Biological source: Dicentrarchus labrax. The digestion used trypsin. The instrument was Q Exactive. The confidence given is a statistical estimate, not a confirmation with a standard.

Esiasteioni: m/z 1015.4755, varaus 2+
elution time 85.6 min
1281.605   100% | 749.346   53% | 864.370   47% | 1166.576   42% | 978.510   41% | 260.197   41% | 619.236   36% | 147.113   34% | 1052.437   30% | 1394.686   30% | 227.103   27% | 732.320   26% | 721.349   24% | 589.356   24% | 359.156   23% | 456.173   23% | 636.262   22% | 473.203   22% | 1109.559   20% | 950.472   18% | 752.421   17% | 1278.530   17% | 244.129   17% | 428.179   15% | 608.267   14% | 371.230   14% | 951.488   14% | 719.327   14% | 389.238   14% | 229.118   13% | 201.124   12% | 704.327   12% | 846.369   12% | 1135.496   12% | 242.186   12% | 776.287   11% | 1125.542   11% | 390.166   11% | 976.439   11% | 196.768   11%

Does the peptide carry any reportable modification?
Yes, this peptide carries deamidation on N7.

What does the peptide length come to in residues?
Number of residues: 17.

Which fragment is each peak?
147.113 y1+ | 201.124 internal TV | 227.103 b2-NH3+ | 229.118 internal IN[Deamidated] | 242.186 y2-H2O+ | 244.129 b2+ | 260.197 y2+ | 359.156 b3+ | 371.230 y3-H2O+ | 389.238 y3+ | 390.166 internal PEY | 456.173 b4-NH3+ | 473.203 b4+ | 589.356 y5+ | 608.267 a5+ | 619.236 b5-NH3+ | 636.262 b5+ | 719.327 internal PEYTVE | 721.349 a6+ | 732.320 b6-NH3+ | 749.346 b6+ | 752.421 y6+ | 846.369 b7-H2O+ | 864.370 b7+ | 978.510 y8+ | 1052.437 b9+ | 1109.559 y9+ | 1166.576 y10+ | 1278.530 b11+ | 1281.605 y11+ | 1394.686 y12+

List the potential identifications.
KDDNYIN[Deamidated]GMPEYTVEIK
Match probability: 99%
Could also be: -